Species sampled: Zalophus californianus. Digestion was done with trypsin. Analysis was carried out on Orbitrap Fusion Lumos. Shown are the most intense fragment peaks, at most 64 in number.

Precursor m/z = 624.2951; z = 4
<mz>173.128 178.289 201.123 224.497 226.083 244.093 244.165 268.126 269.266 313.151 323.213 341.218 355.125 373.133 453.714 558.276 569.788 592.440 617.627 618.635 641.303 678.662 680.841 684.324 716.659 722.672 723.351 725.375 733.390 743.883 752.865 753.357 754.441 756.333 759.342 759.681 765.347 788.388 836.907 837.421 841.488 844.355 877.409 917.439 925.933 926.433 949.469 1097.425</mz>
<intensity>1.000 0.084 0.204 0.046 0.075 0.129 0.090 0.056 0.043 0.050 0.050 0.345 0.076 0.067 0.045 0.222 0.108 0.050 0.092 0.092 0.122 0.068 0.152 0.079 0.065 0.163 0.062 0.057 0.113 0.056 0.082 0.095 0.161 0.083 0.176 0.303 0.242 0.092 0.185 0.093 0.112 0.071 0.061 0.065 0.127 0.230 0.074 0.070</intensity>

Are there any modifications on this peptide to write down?
Yes, it is modified: carbamidomethylation on C13.

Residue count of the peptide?
A total of 22 residues.

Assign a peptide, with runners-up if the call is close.
SLENEAPNKEEDC(cam)HSPTSKPPK - almost certain, 99%

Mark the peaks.
173.13	a2+
201.12	b2+
226.08	EN-H2O internal
244.09	EN internal
244.17	y2+
341.22	y3+
355.13	ENE-H2O internal
373.13	ENE internal
569.79	y10++
617.63	y16+++
641.30	y17+++
684.32	y18+++
754.44	y7+
756.33	y13++
765.35	y20+++
841.49	y8+
877.41	y15++
917.44	y16-NH3++
925.93	y16++
926.43	y16++ M+1

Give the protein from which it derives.
Eukaryotic translation initiation factor 4B (EIF4B, A0A6J2CYB1), residues 450 to 471 (not unique: other genes encoding it, 1).

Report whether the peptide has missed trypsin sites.
1, on the C-terminal side of K9.

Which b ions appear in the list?
b2.

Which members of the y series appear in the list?
y2, y3, y7, y8, y10, y13, y15, y16, y17, y18 and y20.